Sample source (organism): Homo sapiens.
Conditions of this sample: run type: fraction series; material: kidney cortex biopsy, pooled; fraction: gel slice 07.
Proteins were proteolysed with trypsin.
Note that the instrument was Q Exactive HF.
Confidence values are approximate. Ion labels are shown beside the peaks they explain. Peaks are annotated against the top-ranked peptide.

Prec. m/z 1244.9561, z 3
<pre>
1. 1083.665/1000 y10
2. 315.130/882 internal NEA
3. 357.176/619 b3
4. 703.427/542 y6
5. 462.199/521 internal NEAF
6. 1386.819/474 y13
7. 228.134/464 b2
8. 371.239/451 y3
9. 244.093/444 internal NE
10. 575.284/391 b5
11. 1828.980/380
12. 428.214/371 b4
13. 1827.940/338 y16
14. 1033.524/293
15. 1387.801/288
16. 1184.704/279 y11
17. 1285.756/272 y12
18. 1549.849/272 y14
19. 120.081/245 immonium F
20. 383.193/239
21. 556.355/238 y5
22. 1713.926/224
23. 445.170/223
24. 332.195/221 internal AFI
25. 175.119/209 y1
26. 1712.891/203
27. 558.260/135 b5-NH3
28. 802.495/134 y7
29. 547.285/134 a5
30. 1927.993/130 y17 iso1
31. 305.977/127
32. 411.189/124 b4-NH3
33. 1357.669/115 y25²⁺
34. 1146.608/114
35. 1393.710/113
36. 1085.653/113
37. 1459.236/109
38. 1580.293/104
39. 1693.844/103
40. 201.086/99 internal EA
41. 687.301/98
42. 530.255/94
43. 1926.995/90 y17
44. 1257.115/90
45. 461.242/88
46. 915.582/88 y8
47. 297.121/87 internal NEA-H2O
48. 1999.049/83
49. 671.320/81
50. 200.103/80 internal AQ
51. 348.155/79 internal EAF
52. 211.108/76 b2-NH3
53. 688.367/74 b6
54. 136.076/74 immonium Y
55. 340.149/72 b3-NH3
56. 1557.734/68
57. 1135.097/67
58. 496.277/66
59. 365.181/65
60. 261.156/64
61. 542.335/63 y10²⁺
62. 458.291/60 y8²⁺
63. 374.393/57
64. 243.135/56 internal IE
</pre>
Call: INEAFIEMATTEDAQAAVDYYTTTPALVFGKPVR
Estimated confidence: 99%
Modified residues: none
Chemical formula: C168H258N40O54S
Calculated mass: 3731.8393 Da
Mass error: +1.9 ppm
Matched intensity: 74%
Backbone bonds with an ion: 19 of 33
Protein match: Matrin-3 (MATR3, P43243)
Species: Homo sapiens
Neutral mass: 3731.846 Da
Residues the ladder does not order: I1-N2, E7-A9, T10-A17, D19-Y20, P25-A26, G30-K31, P32-V33